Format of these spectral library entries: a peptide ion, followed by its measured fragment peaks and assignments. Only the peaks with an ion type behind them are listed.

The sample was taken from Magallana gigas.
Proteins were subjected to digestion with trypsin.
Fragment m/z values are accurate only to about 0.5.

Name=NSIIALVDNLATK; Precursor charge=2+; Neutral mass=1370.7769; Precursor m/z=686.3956
Peak m/z  Int.      ion
=============================
315.26    42        b3
428.32    25        b4
481.37    16        b5-H2O
499.33    25        b5
546.33    29        y5
585.83    18        y11++
594.39    20        b6-H2O
612.39    49        b6
613.58    13        b6 isotope
661.41    73        y6
662.48    20        y6 isotope
677.27    97        parent-H2O++
694.47    16        b7-NH3
711.44    32        b7
760.45    100       y7
761.53    28        y7 isotope
826.51    19        b8
856.44    13        y8-NH3
873.52    66        y8
874.52    13        y8 isotope
926.54    17        y9-H2O
944.51    98        y9
945.52    23        y9 isotope
1053.59   22        b10
1057.59   87        y10
1058.61   15        y10 isotope
1124.59   43        b11
1125.61   18        b11 isotope
1225.66   17        b12
Match confidence: secure

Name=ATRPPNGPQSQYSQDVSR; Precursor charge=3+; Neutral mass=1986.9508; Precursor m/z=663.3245
Peak m/z  Int.      ion
=============================
262.25    10        y2 or b5++
329.23    13        b3
361.35    7         y3
460.38    21        b9++
476.24    8         y4
494.92    9         b10-H2O++
503.75    20        b10++
535.37    8         y9++
558.92    36        b11-H2O++
567.86    54        b11++
604.40    15        y5
637.26    13        b6
649.45    100       b12++
691.25    52        y6
757.11    14        b14++
830.60    35        y15++
854.35    45        y7
863.97    18        b16++
919.45    7         b9
982.45    8         y8
1069.40   12        y9
Match confidence: secure

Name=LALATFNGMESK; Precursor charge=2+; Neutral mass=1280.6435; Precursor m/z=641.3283
Peak m/z  Int.      ion
=============================
298.26    7         b3
369.42    8         b4
452.33    8         b5-H2O
470.27    7         b5
540.42    24        y10-H2O++
549.40    33        y10++
551.33    9         y5
599.45    5         b6-H2O
617.40    10        b6
632.51    100       parent-H2O++
665.36    16        y6
666.48    8         y6 isotope
703.49    4         a7
812.39    22        y7
813.39    9         y7 isotope
913.40    39        y8
914.38    14        y8 isotope
984.45    20        y9
985.51    9         y9 isotope
1048.45   4         b10
1097.45   11        y10
1098.58   7         y10 isotope
Match confidence: secure

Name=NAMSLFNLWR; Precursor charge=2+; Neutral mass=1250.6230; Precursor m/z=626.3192
Peak m/z  Int.      ion
=============================
317.22    25        b3
361.25    52        y2
362.25    9         y2 isotope
368.28    16        y5++
404.21    12        b4
474.31    15        y3
499.23    19        b5-H2O
517.26    19        b5
533.94    42        y8++
569.39    8         y9++
588.27    43        y4
589.30    8         y4 isotope
617.51    87        parent-H2O++
647.34    8         b6-NH3
664.34    13        b6
665.42    6         b6 isotope
735.38    97        y5
736.39    30        y5 isotope
778.44    5         b7
848.48    41        y6
849.48    18        y6 isotope
874.41    22        b8-NH3
891.45    31        b8
892.45    11        b8 isotope
935.48    100       y7
936.49    43        y7 isotope
1060.43   9         b9-NH3
1066.49   42        y8
1067.51   17        y8 isotope
1077.44   12        b9
Match confidence: secure

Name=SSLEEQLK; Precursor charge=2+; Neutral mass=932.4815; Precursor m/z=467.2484
Peak m/z  Int.      ion
=============================
175.15    11        b2
270.16    14        b3-H2O
380.36    36        y6++
388.45    4         y3
417.32    5         b4
418.39    1         b4 isotope
423.86    6         y7++
458.41    100       parent-H2O++
517.33    24        y4
518.40    6         y4 isotope
528.38    2         b5-H2O
646.38    39        y5
647.39    10        y5 isotope
674.42    2         b6
759.45    41        y6
760.47    13        y6 isotope
769.57    3         b7-H2O
787.51    8         b7
788.45    4         b7 isotope
846.48    3         y7
Match confidence: secure

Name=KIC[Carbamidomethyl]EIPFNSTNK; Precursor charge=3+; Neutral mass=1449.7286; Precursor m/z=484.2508
Peak m/z  Int.      ion
=============================
147.20    4         y1
322.82    10        b5++
371.36    23        b6++
404.36    100       y7++
444.85    9         b7++
449.27    11        y4
501.83    6         b8++
531.26    21        b4
532.32    4         b4 isotope
563.26    21        y5
564.22    5         y5 isotope
644.32    69        b5
645.35    13        b5 isotope
710.36    9         y6
807.40    27        y7
808.40    8         y7 isotope
Match confidence: secure